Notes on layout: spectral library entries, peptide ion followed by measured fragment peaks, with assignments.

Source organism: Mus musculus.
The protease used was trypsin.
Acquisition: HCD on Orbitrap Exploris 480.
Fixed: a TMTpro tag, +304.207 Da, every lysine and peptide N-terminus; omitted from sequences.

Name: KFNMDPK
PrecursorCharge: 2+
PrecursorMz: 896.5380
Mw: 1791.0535
mzs: [156.293,174.154,175.120,188.914,201.482,226.612,230.171,232.177,233.182,253.253,305.216,388.290,410.575,433.936,451.322,548.375,618.829,619.323,623.356,648.346,668.798,709.523,726.350,737.518,741.837,816.724,873.533,884.590,904.721,998.631,1055.554,1060.496,1083.567,1159.311,1244.703,1284.437,1471.522,1630.946,1634.947,1636.953]
intensities: [3.7,5.1,4.7,4.1,3.7,6.8,18.7,4.6,9.2,4.1,13.4,6.9,3.7,4.2,10.1,100.0,4.6,5.8,6.8,3.7,4.3,4.6,4.0,19.1,3.8,3.9,4.3,4.9,3.9,7.2,5.6,3.9,7.5,4.6,75.0,3.8,4.4,13.8,10.8,12.7]
label: [null,null,null,null,null,null,null,null,null,null,"cleaved tag",null,null,null,"y1","y2",null,null,null,null,null,"a1",null,"b1",null,null,null,"b2",null,"b3","y6",null,null,null,"b5",null,null,null,null,null]
Estimated confidence: 90%